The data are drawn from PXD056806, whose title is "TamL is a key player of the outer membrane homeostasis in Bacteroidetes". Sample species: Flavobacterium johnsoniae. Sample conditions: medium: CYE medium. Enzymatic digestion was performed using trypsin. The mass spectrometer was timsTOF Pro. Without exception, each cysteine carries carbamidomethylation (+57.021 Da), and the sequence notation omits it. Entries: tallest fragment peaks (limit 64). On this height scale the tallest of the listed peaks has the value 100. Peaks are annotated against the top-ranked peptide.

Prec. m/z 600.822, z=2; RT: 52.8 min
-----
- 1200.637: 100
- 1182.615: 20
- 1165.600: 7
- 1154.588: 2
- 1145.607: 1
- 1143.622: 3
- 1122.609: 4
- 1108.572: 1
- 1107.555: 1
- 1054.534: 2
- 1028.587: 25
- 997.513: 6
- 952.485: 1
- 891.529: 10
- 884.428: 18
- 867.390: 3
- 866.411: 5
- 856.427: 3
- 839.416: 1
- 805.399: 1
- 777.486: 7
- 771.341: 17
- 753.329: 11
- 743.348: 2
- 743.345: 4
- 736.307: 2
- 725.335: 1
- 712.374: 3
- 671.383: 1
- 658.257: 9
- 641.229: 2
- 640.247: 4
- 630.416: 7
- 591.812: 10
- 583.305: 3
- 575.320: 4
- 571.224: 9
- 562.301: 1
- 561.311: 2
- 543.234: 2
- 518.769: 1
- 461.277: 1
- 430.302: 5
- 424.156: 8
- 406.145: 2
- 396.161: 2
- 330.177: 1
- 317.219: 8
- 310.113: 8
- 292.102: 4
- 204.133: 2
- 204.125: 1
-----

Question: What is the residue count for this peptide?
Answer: The peptide has 11 residues.

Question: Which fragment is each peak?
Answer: 204.133: y2 | 317.219: y3 | 430.302: y4 | 630.416: y6 | 777.486: y7 | 891.529: y8 | 1028.587: y9 | 1143.622: y10 | 310.113: b3 | 424.156: b4 | 571.224: b5 | 658.257: b6 | 771.341: b7 | 884.428: b8 | 997.513: b9 | 1054.534: b10 | 292.102: b3-H2O | 406.145: b4-H2O | 640.247: b6-H2O | 641.229: b6-NH3 | 753.329: b7-H2O | 866.411: b8-H2O | 867.390: b8-NH3 | 518.769: b10-H2O^2 | 396.161: a4 | 543.234: a5 | 743.348: a7 | 856.427: a8 | 591.812: precursor-H2O^2 | 1200.637: precursor | 461.277: int(FSIL)

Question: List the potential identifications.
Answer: GDHNFSILIGK, probability 99%

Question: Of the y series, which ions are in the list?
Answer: y2, y3, y4, y6, y7, y8, y9 and y10.